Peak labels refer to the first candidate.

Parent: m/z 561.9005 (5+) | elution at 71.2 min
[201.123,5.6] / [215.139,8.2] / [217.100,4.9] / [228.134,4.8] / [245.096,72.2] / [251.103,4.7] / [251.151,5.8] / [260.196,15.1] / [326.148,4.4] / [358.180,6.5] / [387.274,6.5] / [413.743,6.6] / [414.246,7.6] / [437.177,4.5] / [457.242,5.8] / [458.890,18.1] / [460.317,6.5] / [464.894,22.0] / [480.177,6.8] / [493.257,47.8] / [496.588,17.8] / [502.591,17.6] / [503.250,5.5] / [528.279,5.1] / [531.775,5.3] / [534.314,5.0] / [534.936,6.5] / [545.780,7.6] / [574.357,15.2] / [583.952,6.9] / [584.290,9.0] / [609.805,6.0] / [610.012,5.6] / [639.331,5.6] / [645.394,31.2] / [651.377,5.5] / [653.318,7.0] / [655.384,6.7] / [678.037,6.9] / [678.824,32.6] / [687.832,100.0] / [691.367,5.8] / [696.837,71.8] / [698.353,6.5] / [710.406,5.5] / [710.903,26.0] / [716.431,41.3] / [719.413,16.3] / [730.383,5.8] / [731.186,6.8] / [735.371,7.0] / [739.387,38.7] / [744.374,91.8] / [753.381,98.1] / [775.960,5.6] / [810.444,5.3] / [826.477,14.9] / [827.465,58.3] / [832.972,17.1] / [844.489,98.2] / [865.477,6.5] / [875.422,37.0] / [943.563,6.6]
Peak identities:
260.196,y2
460.317,y4
574.357,y5
645.394,y6
716.431,y7
844.489,y8
943.563,y9
545.780,b9++
609.805,b11++
653.318,b12++
696.837,b13++
464.894,b13+++
753.381,b14++
502.591,b14+++
534.936,b15+++
875.422,b16++
583.952,b16+++
826.477,y8-H2O
827.465,y8-NH3
413.743,y8-H2O++
687.832,b13-H2O++
744.374,b14-H2O++
201.123,internal SI
217.100,internal PM[+15.9949]-CO
228.134,internal VQ
245.096,internal PM[+15.9949]
251.151,internal LH
358.180,internal IPM[+15.9949]
584.290,b16+++ iso1
ID: KAVAW[+31.9898]LHDHAGSSIPM[+15.9949]LVQAANSLLK
Conf.: 0.75
Competing matches: none
Neutral mass: 2804.466 Da

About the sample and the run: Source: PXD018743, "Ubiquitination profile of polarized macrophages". The sample material stems from Mus musculus. Sample details: material: macrophages; treatment: lipopolysaccharide; extract: K-ε-GG ubiquitin remnant peptide enrichment. Enzymatic digestion was performed using trypsin. Precursors were fragmented using HCD; instrument: Q Exactive.